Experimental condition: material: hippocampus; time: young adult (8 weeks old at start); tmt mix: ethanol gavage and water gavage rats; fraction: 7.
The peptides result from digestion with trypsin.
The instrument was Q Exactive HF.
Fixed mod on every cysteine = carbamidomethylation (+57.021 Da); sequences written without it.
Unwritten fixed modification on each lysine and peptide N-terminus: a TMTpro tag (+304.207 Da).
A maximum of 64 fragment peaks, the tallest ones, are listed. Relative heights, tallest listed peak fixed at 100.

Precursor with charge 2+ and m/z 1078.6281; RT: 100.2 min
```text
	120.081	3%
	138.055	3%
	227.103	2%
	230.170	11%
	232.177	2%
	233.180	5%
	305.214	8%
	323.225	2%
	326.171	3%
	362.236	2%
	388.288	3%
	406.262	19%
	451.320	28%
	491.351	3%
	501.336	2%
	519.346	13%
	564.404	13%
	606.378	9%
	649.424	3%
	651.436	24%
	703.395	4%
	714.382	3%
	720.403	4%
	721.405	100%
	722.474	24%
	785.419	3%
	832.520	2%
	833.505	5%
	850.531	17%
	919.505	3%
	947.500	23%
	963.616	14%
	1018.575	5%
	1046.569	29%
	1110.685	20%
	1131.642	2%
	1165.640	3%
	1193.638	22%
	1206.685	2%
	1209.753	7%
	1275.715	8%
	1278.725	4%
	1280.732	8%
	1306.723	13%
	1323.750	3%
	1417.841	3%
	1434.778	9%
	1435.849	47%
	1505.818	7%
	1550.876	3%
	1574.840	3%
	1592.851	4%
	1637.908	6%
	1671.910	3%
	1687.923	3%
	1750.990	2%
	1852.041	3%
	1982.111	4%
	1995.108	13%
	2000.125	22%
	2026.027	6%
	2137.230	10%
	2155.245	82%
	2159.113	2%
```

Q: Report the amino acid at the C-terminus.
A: It is lysine (K).

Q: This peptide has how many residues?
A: 14 residues.

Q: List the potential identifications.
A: TISDPEVFLQASLK (prob. 99%)

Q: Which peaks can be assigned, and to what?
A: {"451.320": "y1+ +K", "564.404": "y2+ +L", "651.436": "y3+ +S", "722.474": "y4+ +A", "850.531": "y5+ +Q", "963.616": "y6+ +L", "1110.685": "y7+ +F", "1209.753": "y8+ +V", "1435.849": "y10+ +PE", "1550.876": "y11+ +D", "1637.908": "y12+ +S", "1750.990": "y13+ +I", "406.262": "b1+ +T", "519.346": "b2+ +I", "606.378": "b3+ +S", "721.405": "b4+ +D", "947.500": "b6+ +PE", "1046.569": "b7+ +V", "1193.638": "b8+ +F", "1306.723": "b9+ +L", "1434.778": "b10+ +Q", "1505.818": "b11+ +A", "1592.851": "b12+ +S", "832.520": "y5-H2O+", "833.505": "y5-NH3+", "1417.841": "y10-H2O+", "501.336": "b2-H2O+", "703.395": "b4-H2O+", "1574.840": "b12-H2O+", "1687.923": "b13-H2O+", "491.351": "a2+", "919.505": "a6+", "1018.575": "a7+", "1165.640": "a8+", "1278.725": "a9+", "227.103": "int(PE)", "326.171": "int(PEV)", "714.382": "int(PEVFLQ)", "120.081": "F immonium", "305.214": "cleaved tag"}

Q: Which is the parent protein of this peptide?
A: Rho guanine nucleotide exchange factor 7 (Arhgef7, A0A8I6AP31), residues 91 to 104.

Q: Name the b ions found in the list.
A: b1, b2, b3, b4, b6, b7, b8, b9, b10, b11 and b12.

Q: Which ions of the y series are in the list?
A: y1, y2, y3, y4, y5, y6, y7, y8, y10, y11, y12 and y13.